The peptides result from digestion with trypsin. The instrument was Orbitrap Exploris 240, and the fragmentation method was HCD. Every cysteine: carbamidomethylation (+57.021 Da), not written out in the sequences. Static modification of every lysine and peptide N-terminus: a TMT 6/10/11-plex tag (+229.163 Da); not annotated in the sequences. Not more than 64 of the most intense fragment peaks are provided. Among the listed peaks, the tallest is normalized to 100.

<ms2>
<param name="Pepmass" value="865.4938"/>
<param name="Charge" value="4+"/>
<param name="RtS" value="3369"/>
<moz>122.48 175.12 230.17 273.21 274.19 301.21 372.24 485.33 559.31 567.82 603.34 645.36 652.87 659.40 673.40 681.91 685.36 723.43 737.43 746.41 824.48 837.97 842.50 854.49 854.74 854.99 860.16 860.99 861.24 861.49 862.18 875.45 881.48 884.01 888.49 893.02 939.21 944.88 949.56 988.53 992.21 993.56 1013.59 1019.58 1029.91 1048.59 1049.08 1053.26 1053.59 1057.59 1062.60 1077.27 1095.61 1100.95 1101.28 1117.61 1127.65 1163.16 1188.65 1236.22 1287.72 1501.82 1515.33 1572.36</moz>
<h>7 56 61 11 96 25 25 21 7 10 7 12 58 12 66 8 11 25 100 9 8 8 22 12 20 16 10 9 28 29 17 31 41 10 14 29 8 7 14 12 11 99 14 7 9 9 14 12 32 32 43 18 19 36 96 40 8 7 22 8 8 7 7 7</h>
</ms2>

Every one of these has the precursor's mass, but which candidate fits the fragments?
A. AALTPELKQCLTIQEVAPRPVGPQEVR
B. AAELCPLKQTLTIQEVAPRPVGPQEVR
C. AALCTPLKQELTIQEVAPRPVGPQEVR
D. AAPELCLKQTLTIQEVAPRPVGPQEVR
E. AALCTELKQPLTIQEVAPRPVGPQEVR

Option E: AALCTELKQPLTIQEVAPRPVGPQEVR. Match counts for b and y ions: 25 for A, 23 for B, 27 for C, 23 for D and 36 for E.

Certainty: 99%
Interpreted peaks: 737.43 [b9^2+]; 993.56 [y18^2+]; 274.19 [y2]; 673.40 [b8^2+]; 230.17 [intact tag]; 652.87 [y12^2+]; 175.12 [y1]; 1062.60 [b25^3+]; 881.48 [y8]; 1117.61 [y10-17]; 1057.59 [y19^2+]; 1053.59 [y26^3+]; 875.45 [b6]; 861.49 [prec-17^4+ 13C]; 893.02 [b12^2+]; 861.24 [prec-17^4+]; 372.24 [b2]; 301.21 [b1]; 842.50 [b11^2+]; 1188.65 [y11-17]; 485.33 [b3]; 1095.61 [b26^3+]; 862.18 [y21^3+]; 1013.59 [b14^2+]; 888.49 [y16^2+]; 1049.08 [y19-17^2+]; 949.56 [b13^2+]; 988.53 [b7]; 645.36 [b4]; 992.21 [y24^3+]; 685.36 [y6]; 273.21 [a1]; 884.01 [b12-18^2+]; 567.82 [y10^2+]; 860.16 [b19^3+]; 1048.59 [y19-18^2+]; 746.41 [b5]; 860.99 [prec-18^4+]; 1029.91 [y25^3+]; 1127.65 [b16^2+]; 1287.72 [y12-17]; 824.48 [y20^3+]; 1236.22 [y20^2+]; 837.97 [y15^2+]; 1019.58 [b24^3+]; 559.31 [y10-17^2+]; 1163.16 [b17^2+]; 603.34 [y11^2+]